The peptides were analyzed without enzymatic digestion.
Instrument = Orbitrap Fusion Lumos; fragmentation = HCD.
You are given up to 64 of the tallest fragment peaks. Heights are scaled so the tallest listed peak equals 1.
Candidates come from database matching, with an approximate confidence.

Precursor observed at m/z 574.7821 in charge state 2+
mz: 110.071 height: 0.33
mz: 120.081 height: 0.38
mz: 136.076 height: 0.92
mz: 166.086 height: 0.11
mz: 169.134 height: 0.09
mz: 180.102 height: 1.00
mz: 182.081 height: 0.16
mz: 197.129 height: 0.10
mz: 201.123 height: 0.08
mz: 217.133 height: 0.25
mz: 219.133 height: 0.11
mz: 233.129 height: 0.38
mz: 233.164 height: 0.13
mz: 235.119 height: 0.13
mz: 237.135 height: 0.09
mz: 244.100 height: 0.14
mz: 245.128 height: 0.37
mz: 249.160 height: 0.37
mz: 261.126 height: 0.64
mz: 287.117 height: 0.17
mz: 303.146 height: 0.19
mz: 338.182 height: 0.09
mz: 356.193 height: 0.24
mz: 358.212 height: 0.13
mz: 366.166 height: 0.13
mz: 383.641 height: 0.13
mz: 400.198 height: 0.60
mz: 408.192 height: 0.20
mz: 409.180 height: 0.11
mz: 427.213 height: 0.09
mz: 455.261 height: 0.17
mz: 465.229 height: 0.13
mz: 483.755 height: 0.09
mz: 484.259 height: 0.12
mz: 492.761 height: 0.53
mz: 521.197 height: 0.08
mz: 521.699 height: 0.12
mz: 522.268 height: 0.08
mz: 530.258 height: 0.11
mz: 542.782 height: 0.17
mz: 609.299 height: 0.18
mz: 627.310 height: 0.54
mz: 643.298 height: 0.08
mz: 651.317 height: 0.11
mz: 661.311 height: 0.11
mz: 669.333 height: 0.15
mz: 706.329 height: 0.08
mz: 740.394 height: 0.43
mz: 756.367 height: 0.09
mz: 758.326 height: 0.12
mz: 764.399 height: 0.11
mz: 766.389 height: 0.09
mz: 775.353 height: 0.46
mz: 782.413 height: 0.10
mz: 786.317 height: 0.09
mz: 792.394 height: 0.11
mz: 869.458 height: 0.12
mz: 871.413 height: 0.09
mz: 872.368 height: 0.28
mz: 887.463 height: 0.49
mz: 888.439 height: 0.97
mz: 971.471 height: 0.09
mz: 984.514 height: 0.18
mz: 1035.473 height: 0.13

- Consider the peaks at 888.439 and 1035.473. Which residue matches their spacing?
  The spacing of 147.034 matches methionine (M) with oxidation, whose residue mass is 147.035.

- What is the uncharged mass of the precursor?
  Computed: 1147.550 Da. Method: (m/z − 1.00728) × 2.

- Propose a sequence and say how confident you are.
  IM[Oxidation]INFNPHF (prob. 0.99)

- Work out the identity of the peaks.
  y1 +F 166.086
y2 +H 303.146
y3 +P 400.198
y5 +FN 661.311
y6 +N 775.353
y7 +I 888.439
y8 +M[Oxidation] 1035.473
b2 +IM[Oxidation] 261.126
y6-NH3 758.326
y7-NH3 871.413
y8-CH4SO 971.471
b2-CH4SO 197.129
p-CH4SO²⁺ 542.782
Imm-H 110.071
Imm-F 120.081
Looks chimeric with: YPFIGDVHSL [z=2] - y2 219.133, y3 356.193, b3 408.192, y4 455.261, y6 627.310, y7 740.394, b7 792.394, y8 887.463, y9 984.514